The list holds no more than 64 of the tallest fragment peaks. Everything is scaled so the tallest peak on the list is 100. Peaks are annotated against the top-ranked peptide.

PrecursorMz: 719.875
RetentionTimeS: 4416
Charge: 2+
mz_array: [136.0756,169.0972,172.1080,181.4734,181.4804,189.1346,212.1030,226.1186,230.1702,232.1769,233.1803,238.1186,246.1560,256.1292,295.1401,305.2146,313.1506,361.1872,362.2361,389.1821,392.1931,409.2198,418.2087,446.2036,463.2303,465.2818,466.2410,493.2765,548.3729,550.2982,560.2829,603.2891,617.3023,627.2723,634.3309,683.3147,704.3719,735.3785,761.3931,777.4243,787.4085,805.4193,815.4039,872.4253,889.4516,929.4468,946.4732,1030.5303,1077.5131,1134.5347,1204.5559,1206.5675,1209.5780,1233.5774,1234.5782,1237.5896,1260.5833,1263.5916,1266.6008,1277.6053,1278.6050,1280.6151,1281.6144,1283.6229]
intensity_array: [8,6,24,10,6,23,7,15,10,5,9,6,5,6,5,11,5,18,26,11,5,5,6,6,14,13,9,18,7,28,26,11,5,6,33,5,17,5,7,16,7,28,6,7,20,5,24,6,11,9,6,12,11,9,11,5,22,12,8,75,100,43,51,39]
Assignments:
136.0756,imm. Y
172.1080,y1-NH3
189.1346,y1
212.1030,internal-GPG
226.1186,internal-PAG
238.1186,internal-PGT-H2O
246.1560,y2
256.1292,internal-PGT
305.2146,cleaved tag
313.1506,internal-GPGT
362.2361,b1
389.1821,internal-PAGY
392.1931,y3-NH3
409.2198,y3
446.2036,internal-PAGYG
465.2818,a2
466.2410,y4
493.2765,b2
550.2982,b3
617.3023,y6-NH3
634.3309,y6
704.3719,b5
735.3785,y7
777.4243,a6
787.4085,b6-H2O
805.4193,b6
872.4253,y9-NH3
889.4516,y9
929.4468,y10-NH3
946.4732,y10
1030.5303,b9
1077.5131,y11
Possible identities: {"(tmtpro)-GMGPGTPAGYGR(me)": "90%"}
Formula: C56[13C]7H100N16[15N]2O18S
Cleavages seen: 9 of 11
Residues whose order the peaks leave open: P4-G5, P7-A8

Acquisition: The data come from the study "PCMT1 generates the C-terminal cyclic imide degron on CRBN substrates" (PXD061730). The study covers Homo sapiens and Mus musculus. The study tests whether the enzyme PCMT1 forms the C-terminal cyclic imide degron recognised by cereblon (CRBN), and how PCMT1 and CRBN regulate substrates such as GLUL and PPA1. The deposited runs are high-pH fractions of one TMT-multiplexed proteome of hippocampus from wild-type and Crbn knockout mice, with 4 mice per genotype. Enzyme: trypsin. Recorded with HCD fragmentation (instrument: Orbitrap Eclipse).